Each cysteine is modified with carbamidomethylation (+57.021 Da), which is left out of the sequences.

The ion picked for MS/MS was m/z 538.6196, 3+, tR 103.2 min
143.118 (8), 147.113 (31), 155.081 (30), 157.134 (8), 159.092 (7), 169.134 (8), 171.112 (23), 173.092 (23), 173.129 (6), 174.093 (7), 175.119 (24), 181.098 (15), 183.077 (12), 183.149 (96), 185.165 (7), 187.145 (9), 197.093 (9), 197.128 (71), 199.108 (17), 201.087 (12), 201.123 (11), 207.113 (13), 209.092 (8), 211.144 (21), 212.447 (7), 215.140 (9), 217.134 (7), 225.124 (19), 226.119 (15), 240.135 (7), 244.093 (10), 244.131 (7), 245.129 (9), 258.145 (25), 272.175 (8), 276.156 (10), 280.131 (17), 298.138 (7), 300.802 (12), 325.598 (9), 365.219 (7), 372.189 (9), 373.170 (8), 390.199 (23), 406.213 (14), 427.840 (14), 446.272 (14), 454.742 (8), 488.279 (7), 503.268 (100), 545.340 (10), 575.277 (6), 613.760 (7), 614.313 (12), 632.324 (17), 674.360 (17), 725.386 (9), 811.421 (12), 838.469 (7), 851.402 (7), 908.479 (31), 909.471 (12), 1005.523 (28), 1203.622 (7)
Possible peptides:
1. EAPIPTPPHWLAER 99%
Modifications: none
Backbone bonds with an ion: 9 of 13
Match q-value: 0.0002
Source protein: Threonine--tRNA ligase, mitochondrial (Tars2, Q68FW7)
Location: 27-40
Order not shown by the fragments: E1-A2, P5-T6, L11-E13
Peak identities: y(8) 2+ (503.268), y(7) (908.479), y(8) (1005.523), y(1) (175.119), a(2) (173.092), y(5) (674.360), b(3)-H2O (280.131), y(6) 2+ (406.213), b(2) (201.087), y(6) (811.421), b(2)-H2O (183.077), y(7) 2+ (454.742), a(2) M+1 (174.093), y(10) (1203.622), immonium W (159.092), y(4) (488.279), b(3) (298.138)

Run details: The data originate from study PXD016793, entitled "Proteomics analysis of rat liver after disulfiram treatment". Source organism: Rattus norvegicus. Sample details: strain: Sprague-Dawley; material: liver; treatment: none (standard diet alone); dose: 0 mg/kg body weight; medium: standard diet; time: 12 weeks. Proteins were subjected to digestion with trypsin. These are HCD spectra acquired on Q Exactive.